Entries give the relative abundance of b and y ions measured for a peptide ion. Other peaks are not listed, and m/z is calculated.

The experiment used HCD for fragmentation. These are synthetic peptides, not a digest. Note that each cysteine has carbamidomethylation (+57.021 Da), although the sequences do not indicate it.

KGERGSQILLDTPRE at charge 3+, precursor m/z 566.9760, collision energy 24
148.060 = 5 = y1
365.690 = 4 = y6++
372.193 = 13 = b7++
401.214 = 9 = y3
422.232 = 4 = y7++
428.735 = 58 = b8++
485.277 = 100 = b9++
502.262 = 28 = y4
541.819 = 43 = b10++
599.333 = 23 = b11++
617.289 = 60 = y5
649.857 = 4 = b12++
730.373 = 68 = y6
743.379 = 6 = b7
757.402 = 2 = y13++
776.434 = 2 = b14++
785.913 = 27 = y14++
843.457 = 27 = y7
856.464 = 14 = b8
956.541 = 3 = y8
969.548 = 4 = b9

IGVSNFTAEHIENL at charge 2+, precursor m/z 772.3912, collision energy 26
171.113 = 20 = b2
246.145 = 27 = y2
270.181 = 13 = b3
357.213 = 13 = b4
471.256 = 7 = b5
528.759 = 7 = b10++
618.325 = 7 = b6
625.330 = 13 = y5
649.822 = 13 = b12++
706.844 = 100 = b13++
715.849 = 20 = y13++
825.410 = 20 = y7
926.458 = 47 = y8
1056.511 = 20 = b10
1073.526 = 27 = y9
1169.595 = 13 = b11
1187.569 = 27 = y10
1274.601 = 47 = y11
1298.638 = 20 = b12
1430.691 = 7 = y13

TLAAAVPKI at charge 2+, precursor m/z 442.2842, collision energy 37
132.102 = 5 = y1
215.139 = 36 = b2
260.197 = 24 = y2
286.176 = 8 = b3
357.250 = 100 = y3
456.318 = 5 = y4
527.355 = 3 = y5
598.392 = 4 = y6
669.429 = 8 = y7

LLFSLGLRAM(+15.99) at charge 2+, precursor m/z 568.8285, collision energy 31
166.053 = 17 = y1
227.175 = 67 = b2
237.090 = 5 = y2
338.694 = 5 = y6++
374.244 = 7 = b3
393.191 = 10 = y3
455.744 = 9 = y8++
461.276 = 10 = b4
506.276 = 9 = y4
563.297 = 87 = y5
676.381 = 37 = y6
763.413 = 72 = y7
910.482 = 100 = y8
1023.566 = 8 = y9

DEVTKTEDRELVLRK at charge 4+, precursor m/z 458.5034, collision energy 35
147.113 = 6 = y1
208.653 = 1 = y3++
245.077 = 29 = b2
303.214 = 2 = y2
314.729 = 1 = y5++
343.545 = 2 = y8+++
416.298 = 13 = y3
420.242 = 6 = y10+++
457.301 = 6 = y7++
462.940 = 11 = y11+++
496.623 = 27 = y12+++
514.814 = 18 = y8++
529.646 = 21 = y13+++
572.660 = 4 = y14+++
579.336 = 16 = y9++
628.450 = 2 = y5
629.859 = 100 = y10++
693.907 = 31 = y11++
744.431 = 30 = y12++
757.493 = 2 = y6

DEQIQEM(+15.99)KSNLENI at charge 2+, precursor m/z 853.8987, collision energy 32
132.102 = 8 = y1
245.077 = 52 = b2
246.145 = 32 = y2
373.135 = 100 = b3
375.187 = 4 = y3
486.219 = 17 = b4
610.267 = 2 = b10++
614.278 = 3 = b5
666.809 = 4 = b11++
743.321 = 5 = b6
817.441 = 3 = y7
890.356 = 1 = b7
964.477 = 2 = y8
1093.519 = 3 = y9
1105.483 = 2 = b9
1219.526 = 3 = b10
1221.578 = 2 = y10

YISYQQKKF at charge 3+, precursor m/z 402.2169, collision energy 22
166.086 = 4 = y1
277.155 = 6 = b2
294.181 = 2 = y2
339.700 = 1 = y5++
421.232 = 5 = y6++
456.235 = 3 = b7++
464.748 = 100 = y7++
521.290 = 30 = y8++
550.335 = 1 = y4
678.393 = 3 = y5

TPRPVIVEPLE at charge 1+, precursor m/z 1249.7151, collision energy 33
148.060 = 2 = y1
199.108 = 6 = b2
261.145 = 6 = y2
355.209 = 44 = b3
358.197 = 28 = y3
487.240 = 5 = y4
551.330 = 5 = b5
664.414 = 8 = b6
763.482 = 12 = b7
892.525 = 100 = b8
895.513 = 9 = y8
1051.615 = 38 = y9
1102.662 = 16 = b10
1148.667 = 29 = y10

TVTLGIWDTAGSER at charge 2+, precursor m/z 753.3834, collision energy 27
175.119 = 4 = y1
201.123 = 30 = b2
302.171 = 31 = b3
304.162 = 2 = y2
391.194 = 3 = y3
415.255 = 3 = b4
448.215 = 11 = y4
461.207 = 2 = y8++
472.277 = 12 = b5
517.749 = 1 = y9++
519.252 = 7 = y5
546.259 = 1 = y10++
585.361 = 5 = b6
602.801 = 4 = y11++
620.300 = 21 = y6
653.325 = 10 = y12++
735.327 = 31 = y7
771.440 = 2 = b7
921.406 = 100 = y8
1034.490 = 20 = y9
1091.512 = 73 = y10
1204.596 = 16 = y11
1305.643 = 23 = y12

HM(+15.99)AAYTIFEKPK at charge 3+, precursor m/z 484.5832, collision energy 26
147.113 = 8 = y1
244.166 = 14 = y2
285.102 = 4 = b2
295.623 = 1 = b5++
324.689 = 27 = y5++
346.147 = 13 = b6++
356.139 = 3 = b3
372.261 = 10 = y3
381.231 = 11 = y6++
427.176 = 19 = b4
431.755 = 5 = y7++
501.303 = 27 = y4
513.287 = 1 = y8++
590.239 = 29 = b5
648.372 = 100 = y5
653.318 = 1 = b11++
657.842 = 2 = y11++
691.287 = 42 = b6
761.456 = 18 = y6
804.371 = 10 = b7
862.503 = 6 = y7

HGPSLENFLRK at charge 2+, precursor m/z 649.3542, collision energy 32
147.113 = 5 = y1
195.088 = 100 = b2
303.214 = 3 = y2
379.172 = 2 = b4
416.298 = 2 = y3
460.272 = 2 = y7++
492.257 = 5 = b5
552.314 = 18 = y9++
563.366 = 3 = y4
576.301 = 19 = b10++
580.825 = 50 = y10++
621.299 = 4 = b6
677.409 = 15 = y5
735.342 = 2 = b7
806.452 = 15 = y6
882.410 = 3 = b8
919.536 = 8 = y7
995.495 = 2 = b9
1006.568 = 11 = y8
1103.621 = 87 = y9
1160.642 = 72 = y10

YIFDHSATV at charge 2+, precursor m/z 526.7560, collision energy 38
110.071 = 100 = Imm-H
118.086 = 51 = y1
219.134 = 47 = y2
277.155 = 35 = b2
514.262 = 32 = y5
539.250 = 4 = b4
629.289 = 8 = y6
676.309 = 11 = b5
763.341 = 16 = b6
776.357 = 34 = y7
834.378 = 8 = b7
889.441 = 7 = y8
935.426 = 3 = b8

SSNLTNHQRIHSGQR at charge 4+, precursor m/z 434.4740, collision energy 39
175.071 = 35 = b2
175.119 = 74 = y1
233.130 = 34 = y6+++
292.649 = 13 = y5++
303.178 = 10 = y2
360.199 = 31 = y3
427.241 = 28 = y7++
445.233 = 16 = y11+++
447.231 = 73 = y4
459.232 = 16 = b12+++
482.927 = 7 = y12+++
491.270 = 68 = y8++
559.800 = 67 = y9++
584.290 = 52 = y5
616.821 = 79 = y10++
667.345 = 100 = y11++
697.374 = 32 = y6
723.887 = 19 = y12++

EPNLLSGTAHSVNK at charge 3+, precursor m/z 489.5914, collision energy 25
147.113 = 4 = y1
261.156 = 2 = y2
328.180 = 2 = y6++
378.704 = 5 = y7++
407.214 = 22 = y8++
447.256 = 5 = y4
450.730 = 100 = y9++
507.272 = 87 = y10++
563.814 = 7 = y11++
584.315 = 5 = y5
620.836 = 8 = y12++
655.352 = 4 = y6
669.362 = 2 = y13++
813.421 = 6 = y8
900.453 = 7 = y9
1013.537 = 1 = y10